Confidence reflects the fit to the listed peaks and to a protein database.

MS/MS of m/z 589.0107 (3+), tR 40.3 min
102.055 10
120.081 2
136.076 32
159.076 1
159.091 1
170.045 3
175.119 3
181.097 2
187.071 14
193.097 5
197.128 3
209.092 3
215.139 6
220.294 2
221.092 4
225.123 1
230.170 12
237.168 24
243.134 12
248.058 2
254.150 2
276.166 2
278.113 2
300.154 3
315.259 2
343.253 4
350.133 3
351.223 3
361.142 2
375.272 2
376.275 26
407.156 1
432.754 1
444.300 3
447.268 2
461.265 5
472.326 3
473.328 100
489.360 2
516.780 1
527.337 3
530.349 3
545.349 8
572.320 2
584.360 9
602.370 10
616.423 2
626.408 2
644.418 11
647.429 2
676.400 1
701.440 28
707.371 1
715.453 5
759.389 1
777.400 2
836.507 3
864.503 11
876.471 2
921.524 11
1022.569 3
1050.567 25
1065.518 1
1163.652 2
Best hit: [TMT6plex]-LTTVGYGELQ[Deamidated]PK[TMT6plex], 0.99
Modifications: a TMT 6/10/11-plex tag on the N-terminus, deamidation on Q10 and a TMT 6/10/11-plex tag on K12
Molecular formula: C75[13C]8H135N15[15N]2O24
Share of listed intensity explained: 86%
Bonds covered: 11 of 11
Residues the ladder does not order: none
Marked peaks: y1 (376.275), y2 (473.328), y2(2+) (237.168), y3 (602.370), y4 (715.453), b1 (343.253), b2 (444.300), b3 (545.349), b4 (644.418), b5 (701.440), b6 (864.503), b7 (921.524), b8 (1050.567), b9 (1163.652), y3-H2O (584.360), b3-H2O (527.337), b4-H2O (626.408), a1 (315.259), a4 (616.423), a6 (836.507), a8 (1022.569), int. GE-CO (159.076), int. GE (187.071), int. GY-CO (193.097), int. EL-CO (215.139), int. GY (221.092), int. EL-H2O (225.123), int. EL (243.134), int. GYG (278.113), int. GEL (300.154), int. YGE (350.133), int. GYGE (407.156), immonium E (102.055), immonium Y (136.076), whole tag (230.170)

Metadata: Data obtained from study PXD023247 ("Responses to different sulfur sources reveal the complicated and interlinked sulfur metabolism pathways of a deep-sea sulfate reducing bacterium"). Species sampled: Oceanidesulfovibrio marinus. Proteins were cut into peptides with trypsin. Acquired on Q Exactive Plus with HCD.